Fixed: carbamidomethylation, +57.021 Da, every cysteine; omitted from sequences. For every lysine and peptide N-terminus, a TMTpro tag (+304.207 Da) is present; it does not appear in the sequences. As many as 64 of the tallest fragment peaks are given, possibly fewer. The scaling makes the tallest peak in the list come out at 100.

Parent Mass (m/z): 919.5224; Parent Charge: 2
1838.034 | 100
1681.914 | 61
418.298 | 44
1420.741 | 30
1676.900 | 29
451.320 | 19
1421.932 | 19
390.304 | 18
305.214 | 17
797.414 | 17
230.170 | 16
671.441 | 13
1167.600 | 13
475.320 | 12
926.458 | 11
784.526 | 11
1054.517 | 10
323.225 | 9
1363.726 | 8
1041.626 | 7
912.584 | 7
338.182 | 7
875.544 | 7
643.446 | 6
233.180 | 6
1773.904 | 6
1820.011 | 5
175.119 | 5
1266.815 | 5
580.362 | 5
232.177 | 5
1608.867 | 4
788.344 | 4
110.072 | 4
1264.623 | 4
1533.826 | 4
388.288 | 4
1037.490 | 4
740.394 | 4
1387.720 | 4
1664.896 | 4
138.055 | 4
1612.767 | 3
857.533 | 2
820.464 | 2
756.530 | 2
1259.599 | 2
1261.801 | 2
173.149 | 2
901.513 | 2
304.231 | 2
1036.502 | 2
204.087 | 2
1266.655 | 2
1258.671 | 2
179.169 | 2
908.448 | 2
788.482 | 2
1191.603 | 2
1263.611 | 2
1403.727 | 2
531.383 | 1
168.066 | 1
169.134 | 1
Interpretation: IGPVLQEGCEK (confidence 99%)
Chemical formula: C68[13C]14H138N16[15N]4O24S; Precursor error: +2.1 ppm; Matched intensity: 60%; Bond coverage: 9 of 10; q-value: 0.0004; Protein match: Succinate dehydrogenase [ubiquinone] flavoprotein subunit, mitochondrial (LOC103055336, A0A9F2RA87); Observed mass: 1837.030 Da; Residues the ladder does not order: P3-V4
Peak labels:
1838.034 | 100 precursor
1681.914 | 61 unassigned
418.298 | 44 b1
1420.741 | 30 y10
1676.900 | 29 unassigned
451.320 | 19 y1
1421.932 | 19 unassigned
390.304 | 18 a1
305.214 | 17 tag ion
797.414 | 17 y4
230.170 | 16 unassigned
671.441 | 13 b4
1167.600 | 13 y7
475.320 | 12 b2
926.458 | 11 y5
784.526 | 11 b5
1054.517 | 10 y6
323.225 | 9 unassigned
1363.726 | 8 y9
1041.626 | 7 b7
912.584 | 7 b6
338.182 | 7 unassigned
875.544 | 7 unassigned
643.446 | 6 a4
233.180 | 6 unassigned
1773.904 | 6 unassigned
1820.011 | 5 unassigned
175.119 | 5 unassigned
1266.815 | 5 unassigned
580.362 | 5 y2
232.177 | 5 unassigned
1608.867 | 4 unassigned
788.344 | 4 unassigned
110.072 | 4 unassigned
1264.623 | 4 unassigned
1533.826 | 4 unassigned
388.288 | 4 unassigned
1037.490 | 4 y6-NH3
740.394 | 4 y3
1387.720 | 4 b10
1664.896 | 4 unassigned
138.055 | 4 unassigned
1612.767 | 3 unassigned
857.533 | 2 unassigned
820.464 | 2 unassigned
756.530 | 2 a5
1259.599 | 2 unassigned
1261.801 | 2 unassigned
173.149 | 2 unassigned
901.513 | 2 unassigned
304.231 | 2 unassigned
1036.502 | 2 y6-H2O
204.087 | 2 unassigned
1266.655 | 2 unassigned
1258.671 | 2 b9
179.169 | 2 unassigned
908.448 | 2 y5-H2O
788.482 | 2 unassigned
1191.603 | 2 unassigned
1263.611 | 2 unassigned
1403.727 | 2 y10-NH3
531.383 | 1 unassigned
168.066 | 1 unassigned
169.134 | 1 unassigned

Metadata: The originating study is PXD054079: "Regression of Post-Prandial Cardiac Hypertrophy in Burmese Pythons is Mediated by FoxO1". Species: Python bivittatus. Sample conditions: material: heart ventricle tissue; mixed: pooled feeding timepoints (TMT multiplex). Protein digestion was performed with trypsin. The mass spectrometer was Q Exactive HF-X. The peak lists were processed by MaxQuant, which moves fragments of known charge to their 1+ m/z.